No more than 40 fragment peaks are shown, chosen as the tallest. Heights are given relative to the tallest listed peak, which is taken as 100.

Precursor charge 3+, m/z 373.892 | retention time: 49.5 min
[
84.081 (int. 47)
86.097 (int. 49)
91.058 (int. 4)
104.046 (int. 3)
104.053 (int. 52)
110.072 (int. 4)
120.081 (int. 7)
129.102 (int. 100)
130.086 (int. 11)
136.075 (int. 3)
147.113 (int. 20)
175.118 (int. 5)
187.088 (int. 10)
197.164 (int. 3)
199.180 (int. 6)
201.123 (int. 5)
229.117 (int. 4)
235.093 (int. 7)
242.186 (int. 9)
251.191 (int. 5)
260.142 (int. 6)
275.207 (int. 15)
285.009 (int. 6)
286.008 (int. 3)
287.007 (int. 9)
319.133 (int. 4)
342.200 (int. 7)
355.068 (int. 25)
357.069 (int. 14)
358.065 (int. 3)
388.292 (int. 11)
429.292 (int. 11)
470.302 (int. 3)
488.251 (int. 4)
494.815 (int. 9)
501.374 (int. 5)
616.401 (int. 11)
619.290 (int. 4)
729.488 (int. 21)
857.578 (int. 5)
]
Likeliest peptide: MMKLDIIKK (99%)
Explained intensity: 80% | Bonds covered: 8 of 8 | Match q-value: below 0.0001 | Protein: Glycosyltransferase (BATR1942_14760, A0ABM5M178)
Peak assignments: 84.081 [Imm-K-NH3] | 86.097 [Imm-L/I] | 104.053 [Imm-M] | 129.102 [y1-H2O] | 130.086 [y1-NH3] | 147.113 [y1] | 187.088 [b3-H2O 2+] | 201.123 [internal-LD-CO] | 229.117 [internal-LD] | 235.093 [a2] | 242.186 [internal-KL] | 251.191 [y4 2+] | 260.142 [internal-MK] | 275.207 [y2] | 342.200 [internal-LDI] | 388.292 [y3] | 429.292 [y7 2+] | 488.251 [internal-MKLD] | 494.815 [y8 2+] | 501.374 [y4] | 616.401 [y5] | 619.290 [b5] | 729.488 [y6] | 857.578 [y7]

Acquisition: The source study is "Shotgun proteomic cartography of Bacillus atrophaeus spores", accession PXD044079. Source species: Bacillus atrophaeus ATCC 9372. Sample details: strain: ATCC 9372; material: spores; extract: SDS-PAGE single band, trypsin digest. Digestion was done with trypsin. Analysis was carried out on Q Exactive HF.